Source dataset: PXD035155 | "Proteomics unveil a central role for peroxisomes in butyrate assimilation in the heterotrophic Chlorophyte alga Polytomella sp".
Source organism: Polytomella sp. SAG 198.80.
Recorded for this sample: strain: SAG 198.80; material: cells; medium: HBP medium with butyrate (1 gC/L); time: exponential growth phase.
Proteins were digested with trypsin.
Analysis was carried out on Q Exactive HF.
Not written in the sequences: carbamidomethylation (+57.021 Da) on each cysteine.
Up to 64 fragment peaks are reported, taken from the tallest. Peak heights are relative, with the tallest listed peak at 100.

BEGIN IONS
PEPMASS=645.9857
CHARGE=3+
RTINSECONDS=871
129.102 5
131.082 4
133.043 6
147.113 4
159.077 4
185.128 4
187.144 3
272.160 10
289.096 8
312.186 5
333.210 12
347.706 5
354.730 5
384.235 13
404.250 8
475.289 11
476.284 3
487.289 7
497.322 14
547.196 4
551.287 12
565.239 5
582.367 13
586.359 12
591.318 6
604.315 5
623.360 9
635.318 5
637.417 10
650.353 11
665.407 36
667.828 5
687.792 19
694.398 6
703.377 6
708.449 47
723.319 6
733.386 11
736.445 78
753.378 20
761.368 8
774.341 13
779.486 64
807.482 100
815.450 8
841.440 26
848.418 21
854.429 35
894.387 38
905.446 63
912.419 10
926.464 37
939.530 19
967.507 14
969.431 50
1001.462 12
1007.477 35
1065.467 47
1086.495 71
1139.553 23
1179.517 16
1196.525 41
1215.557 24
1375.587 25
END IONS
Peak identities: 147.113: y1 +K; 333.210: y3 +SV; 404.250: y4 +A; 551.287: y5 +M[Oxidation]; 650.353: y6 +V; 912.419: y8 +DM[Oxidation]; 969.431: y9 +G; 565.239: y10 2+ +C; 384.235: b3 +LNR; 497.322: b4 +L; 665.407: b6 +PA; 736.445: b7 +A; 807.482: b8 +A; 967.507: b9 +C; 1139.553: b11 +GD; 129.102: y1-H2O; 487.289: y5-CH4SO; 733.386: y7-CH4SO; 848.418: y8-CH4SO; 1065.467: y10-CH4SO; 637.417: a6; 708.449: a7; 779.486: a8; 289.096: int. ACG; 133.043: immonium C(cam)
Interpretation: LNRLPAAACGDM[Oxidation]VM[Oxidation]ASVK
How sure: confident, 99%
Molecular formula: C79H138N24O26S3
Calculated mass: 1934.9376 Da
Observed mass: 1934.935 Da
Order not fixed by the main ion series: L1-R3, P5-A6, S16-V17